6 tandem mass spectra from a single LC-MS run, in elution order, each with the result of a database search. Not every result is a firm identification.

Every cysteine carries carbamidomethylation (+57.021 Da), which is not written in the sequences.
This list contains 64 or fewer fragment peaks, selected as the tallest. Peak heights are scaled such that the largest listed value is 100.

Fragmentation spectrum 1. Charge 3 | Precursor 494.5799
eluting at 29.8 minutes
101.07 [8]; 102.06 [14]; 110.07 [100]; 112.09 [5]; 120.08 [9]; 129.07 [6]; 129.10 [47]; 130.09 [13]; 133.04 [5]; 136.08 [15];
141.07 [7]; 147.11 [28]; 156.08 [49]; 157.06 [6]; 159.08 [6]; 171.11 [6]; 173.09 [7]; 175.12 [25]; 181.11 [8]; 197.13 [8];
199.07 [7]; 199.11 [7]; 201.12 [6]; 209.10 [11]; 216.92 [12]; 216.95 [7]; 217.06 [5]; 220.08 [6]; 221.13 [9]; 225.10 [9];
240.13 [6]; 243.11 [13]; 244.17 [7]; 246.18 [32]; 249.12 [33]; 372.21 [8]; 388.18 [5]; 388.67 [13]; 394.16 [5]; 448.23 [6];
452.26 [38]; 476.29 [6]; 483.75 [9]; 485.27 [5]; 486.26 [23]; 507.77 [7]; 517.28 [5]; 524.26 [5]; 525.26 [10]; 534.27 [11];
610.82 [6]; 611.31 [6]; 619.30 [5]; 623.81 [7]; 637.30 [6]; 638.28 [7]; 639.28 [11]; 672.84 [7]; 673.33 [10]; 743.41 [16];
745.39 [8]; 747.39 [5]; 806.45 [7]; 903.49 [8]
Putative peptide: HAFRPTNAATATSH
Confidence: 99%
Peak assignments:
110.07  immonium H
156.08  y1
243.11  y2
534.27  b10^2
209.10  b2
525.26  b10-18^2
483.75  b9^2
225.10  y2-18
120.08  immonium F
181.11  a2
672.84  y13^2
448.23  b8^2
611.31  b12-18^2
112.09  immonium R-17

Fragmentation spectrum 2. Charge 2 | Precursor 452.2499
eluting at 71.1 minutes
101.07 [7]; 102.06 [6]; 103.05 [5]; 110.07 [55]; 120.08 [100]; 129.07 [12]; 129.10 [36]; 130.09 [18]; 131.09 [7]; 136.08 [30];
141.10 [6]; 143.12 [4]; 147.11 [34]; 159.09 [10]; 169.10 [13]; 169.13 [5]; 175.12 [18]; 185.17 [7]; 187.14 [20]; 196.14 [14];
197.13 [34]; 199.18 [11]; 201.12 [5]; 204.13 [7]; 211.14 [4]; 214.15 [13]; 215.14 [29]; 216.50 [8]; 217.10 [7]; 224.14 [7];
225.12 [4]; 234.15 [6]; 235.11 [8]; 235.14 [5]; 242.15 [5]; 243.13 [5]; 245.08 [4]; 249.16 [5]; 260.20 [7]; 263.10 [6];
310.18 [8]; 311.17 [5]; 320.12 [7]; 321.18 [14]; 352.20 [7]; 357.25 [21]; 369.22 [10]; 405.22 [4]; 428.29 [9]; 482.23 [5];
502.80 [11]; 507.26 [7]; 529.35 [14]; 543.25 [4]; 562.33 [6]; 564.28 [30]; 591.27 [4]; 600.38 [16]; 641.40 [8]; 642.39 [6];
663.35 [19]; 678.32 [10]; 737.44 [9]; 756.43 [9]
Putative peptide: FN(+0.98)NVAPLK
Confidence: 98%
Peak assignments:
120.08  immonium F
129.10  y1-18
147.11  y1
357.25  y3
130.09  y1-17
756.43  y7
428.29  y4
641.40  y6
235.11  a2
260.20  y2
263.10  b2

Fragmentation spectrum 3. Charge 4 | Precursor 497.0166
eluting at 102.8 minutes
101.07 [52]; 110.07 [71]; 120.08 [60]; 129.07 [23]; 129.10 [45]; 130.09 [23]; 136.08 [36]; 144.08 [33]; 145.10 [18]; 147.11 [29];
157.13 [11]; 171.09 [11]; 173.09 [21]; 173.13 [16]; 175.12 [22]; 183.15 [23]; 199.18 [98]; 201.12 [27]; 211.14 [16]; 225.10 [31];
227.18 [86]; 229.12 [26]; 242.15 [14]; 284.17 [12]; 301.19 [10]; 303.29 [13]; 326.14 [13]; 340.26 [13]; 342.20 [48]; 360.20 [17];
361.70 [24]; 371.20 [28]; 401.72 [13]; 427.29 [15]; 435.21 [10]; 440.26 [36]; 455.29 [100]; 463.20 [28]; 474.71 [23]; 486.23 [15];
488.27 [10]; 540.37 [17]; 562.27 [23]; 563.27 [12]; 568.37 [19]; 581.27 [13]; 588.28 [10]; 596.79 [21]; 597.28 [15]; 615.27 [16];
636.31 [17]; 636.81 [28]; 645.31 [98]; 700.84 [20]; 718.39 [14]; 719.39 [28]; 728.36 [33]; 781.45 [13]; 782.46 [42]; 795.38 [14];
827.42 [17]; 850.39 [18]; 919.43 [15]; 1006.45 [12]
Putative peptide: IILDIQPGGNHVIEDSHK
Confidence: 99%
Peak assignments:
455.29  b4
645.31  y12^2
199.18  a2
227.18  b2
110.07  immonium H
101.07  immonium Q
342.20  internal ILD
129.10  y1-18
728.36  y6
225.10  internal SH
147.11  y1
636.81  y12-17^2
371.20  y3
463.20  internal PGGNH
201.12  internal LD-28
229.12  internal LD
562.27  internal PGGNHV
130.09  y1-17
596.79  y11^2
700.84  y13-17^2
568.37  b5
540.37  a5
636.31  y12-18^2
827.42  y7
615.27  y5
427.29  a4
486.23  y4
242.15  internal IQ
326.14  internal PGGN
340.26  b3
284.17  y2
588.28  y11-17^2

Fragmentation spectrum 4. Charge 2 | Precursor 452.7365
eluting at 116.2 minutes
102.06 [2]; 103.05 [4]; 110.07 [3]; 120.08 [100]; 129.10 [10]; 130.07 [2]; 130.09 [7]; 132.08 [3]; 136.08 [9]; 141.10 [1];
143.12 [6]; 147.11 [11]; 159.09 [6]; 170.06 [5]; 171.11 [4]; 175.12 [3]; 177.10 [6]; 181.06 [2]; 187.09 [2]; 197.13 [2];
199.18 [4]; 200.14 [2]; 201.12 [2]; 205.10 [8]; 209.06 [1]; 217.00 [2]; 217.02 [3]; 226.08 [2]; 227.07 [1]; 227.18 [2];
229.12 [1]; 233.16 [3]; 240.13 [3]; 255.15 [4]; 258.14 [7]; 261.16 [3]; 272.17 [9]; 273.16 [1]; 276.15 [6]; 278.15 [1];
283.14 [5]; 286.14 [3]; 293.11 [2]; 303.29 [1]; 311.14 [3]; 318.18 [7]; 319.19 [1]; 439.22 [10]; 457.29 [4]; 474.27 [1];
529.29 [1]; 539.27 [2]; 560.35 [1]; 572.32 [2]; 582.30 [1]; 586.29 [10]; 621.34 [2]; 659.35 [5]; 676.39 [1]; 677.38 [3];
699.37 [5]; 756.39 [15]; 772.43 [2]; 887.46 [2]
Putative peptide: not identified

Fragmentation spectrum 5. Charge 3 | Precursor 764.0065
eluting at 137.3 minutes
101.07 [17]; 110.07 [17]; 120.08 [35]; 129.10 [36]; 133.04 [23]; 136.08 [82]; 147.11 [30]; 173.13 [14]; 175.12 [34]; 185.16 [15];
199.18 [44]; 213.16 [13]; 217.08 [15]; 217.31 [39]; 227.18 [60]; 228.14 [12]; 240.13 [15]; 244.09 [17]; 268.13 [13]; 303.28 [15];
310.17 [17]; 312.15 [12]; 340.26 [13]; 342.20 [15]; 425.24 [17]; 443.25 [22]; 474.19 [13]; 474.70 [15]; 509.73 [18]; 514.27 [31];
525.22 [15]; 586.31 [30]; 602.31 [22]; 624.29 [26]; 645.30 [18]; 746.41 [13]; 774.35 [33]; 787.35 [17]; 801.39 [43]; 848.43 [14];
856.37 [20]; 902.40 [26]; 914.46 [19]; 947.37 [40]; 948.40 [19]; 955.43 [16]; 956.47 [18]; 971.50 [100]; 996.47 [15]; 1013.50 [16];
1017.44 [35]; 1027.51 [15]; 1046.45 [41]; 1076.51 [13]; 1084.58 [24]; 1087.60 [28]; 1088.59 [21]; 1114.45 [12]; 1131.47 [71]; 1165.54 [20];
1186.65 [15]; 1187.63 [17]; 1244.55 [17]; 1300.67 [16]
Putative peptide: SWHNVYCVINN(+0.98)QEMGFYK
Confidence: 90%
Alternative assignments: SWHNVYCVIN(+0.98)NQEMGFYK, 5%
Same sequence; the site is what is uncertain.
Peak assignments for the leading candidate:
136.08  immonium Y
1131.47  y9
1046.45  b8
947.37  b7
129.10  y1-18
120.08  immonium F
1017.44  y8
774.35  y6
514.27  y4
147.11  y1
902.40  y7
624.29  b5
133.04  immonium C(cam)
645.30  y5
1244.55  y10
101.07  immonium Q
787.35  b6
110.07  immonium H
310.17  y2
525.22  b4
474.70  b7^2 M+1
474.19  b7^2
1114.45  y9-17

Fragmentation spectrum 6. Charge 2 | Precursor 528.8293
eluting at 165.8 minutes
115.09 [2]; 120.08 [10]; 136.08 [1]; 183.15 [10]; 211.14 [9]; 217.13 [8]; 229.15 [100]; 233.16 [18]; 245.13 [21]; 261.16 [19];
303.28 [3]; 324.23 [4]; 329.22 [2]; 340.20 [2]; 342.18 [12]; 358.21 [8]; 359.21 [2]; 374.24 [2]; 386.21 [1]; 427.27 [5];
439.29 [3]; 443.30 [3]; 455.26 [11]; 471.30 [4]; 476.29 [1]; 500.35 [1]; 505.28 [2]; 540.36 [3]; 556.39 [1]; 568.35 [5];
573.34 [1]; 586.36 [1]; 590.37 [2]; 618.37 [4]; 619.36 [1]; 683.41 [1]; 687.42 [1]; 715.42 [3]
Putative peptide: LFLPFPLPL
Confidence: 99%
Peak assignments:
229.15  y2
245.13  internal PF
261.16  b2
233.16  a2
342.18  internal PFP
455.26  internal LPFP
120.08  immonium F
211.14  y2-18
358.21  internal FLP
217.13  internal PF-28
324.23  y3-18
618.37  b5
471.30  b4
715.42  b6
443.30  a4
439.29  y4
374.24  b3
505.28  internal FLPF
590.37  a5
687.42  a6
683.41  y6
586.36  y5

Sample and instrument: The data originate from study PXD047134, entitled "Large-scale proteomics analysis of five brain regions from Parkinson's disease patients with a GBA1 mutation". The analysed material came from Homo sapiens. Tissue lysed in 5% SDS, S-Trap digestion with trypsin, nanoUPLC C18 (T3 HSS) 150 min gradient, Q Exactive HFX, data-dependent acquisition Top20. Conditions of this sample: material: brain tissue; clinical group: control. The digesting enzyme was trypsin. Peptides were fragmented with HCD.